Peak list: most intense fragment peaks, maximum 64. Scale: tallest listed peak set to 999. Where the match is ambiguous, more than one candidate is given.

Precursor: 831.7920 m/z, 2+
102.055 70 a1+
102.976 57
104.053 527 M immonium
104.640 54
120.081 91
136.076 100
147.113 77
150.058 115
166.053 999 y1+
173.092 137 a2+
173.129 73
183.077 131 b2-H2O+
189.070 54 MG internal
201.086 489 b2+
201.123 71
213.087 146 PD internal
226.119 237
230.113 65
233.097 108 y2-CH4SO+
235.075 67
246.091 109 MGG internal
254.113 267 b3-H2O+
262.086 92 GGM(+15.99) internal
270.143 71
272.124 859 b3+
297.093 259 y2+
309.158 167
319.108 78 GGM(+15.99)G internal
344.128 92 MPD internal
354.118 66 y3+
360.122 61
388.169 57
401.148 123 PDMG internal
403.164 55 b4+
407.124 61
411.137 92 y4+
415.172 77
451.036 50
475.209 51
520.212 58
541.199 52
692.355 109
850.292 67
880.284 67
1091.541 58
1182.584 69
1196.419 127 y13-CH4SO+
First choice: EAAMPDMGGM(+15.99)GGMGGMM(+15.99), 25%; EAAMPDM(+15.99)GGMGGMGGMM(+15.99), 25%; EAAMPDMGGMGGM(+15.99)GGMM(+15.99), 20%; EAAM(+15.99)PDMGGMGGMGGMM(+15.99), 5%; other, 25%
These differ only in where the modification sits.

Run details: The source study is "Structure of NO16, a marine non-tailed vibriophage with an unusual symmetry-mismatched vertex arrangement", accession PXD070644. The study covers Vibrio anguillarum and Elsinorevirus NO16. Recorded for this sample: material: SDS-PAGE gel band (60 kDa) of purified phage preparation; extract: in-gel trypsin digestion. Protease: trypsin. Setup: Orbitrap Exploris 240, HCD.